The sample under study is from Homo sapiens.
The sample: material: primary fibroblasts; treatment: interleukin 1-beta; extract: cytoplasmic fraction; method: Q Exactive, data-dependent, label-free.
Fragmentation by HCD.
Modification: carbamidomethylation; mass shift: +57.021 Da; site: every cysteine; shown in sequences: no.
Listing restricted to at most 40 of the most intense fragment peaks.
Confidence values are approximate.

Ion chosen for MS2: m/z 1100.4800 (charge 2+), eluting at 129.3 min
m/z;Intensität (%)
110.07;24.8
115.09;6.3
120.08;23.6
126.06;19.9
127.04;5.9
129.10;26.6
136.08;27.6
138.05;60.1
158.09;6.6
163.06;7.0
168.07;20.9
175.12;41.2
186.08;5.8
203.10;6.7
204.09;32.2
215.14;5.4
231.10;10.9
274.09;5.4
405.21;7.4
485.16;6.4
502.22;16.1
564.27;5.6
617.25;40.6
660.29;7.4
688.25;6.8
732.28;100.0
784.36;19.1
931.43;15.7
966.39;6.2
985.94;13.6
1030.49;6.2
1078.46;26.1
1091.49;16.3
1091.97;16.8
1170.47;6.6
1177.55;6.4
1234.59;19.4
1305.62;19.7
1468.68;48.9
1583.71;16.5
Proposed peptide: TERDDDYAGFVFGYQSSSR
P(correct): 99%
Error: -2.3 ppm
Intensity explained: 62%
Protein match: Thrombospondin-1 (THBS1, P07996)
Protein positions: 1016-1034
Taxon: Homo sapiens
Residues the ladder does not order: T1-E2, R3-D4, G13-Y14, Q15-S18
Assignments: 732.28 -> b6 | 1468.68 -> y13 | 175.12 -> y1 | 617.25 -> b5 | 136.08 -> Y immonium | 120.08 -> F immonium | 1305.62 -> y12 | 1234.59 -> y11 | 784.36 -> y7 | 1091.97 -> parent-NH3(2+) | 1583.71 -> y14 | 1091.49 -> parent-H2O(2+) | 502.22 -> b4 | 931.43 -> y8 | 231.10 -> b2 | 203.10 -> a2 | 1170.47 -> b10 | 158.09 -> y1-NH3 | 1177.55 -> y10 | 966.39 -> b8 | 1030.49 -> y9 | 564.27 -> y5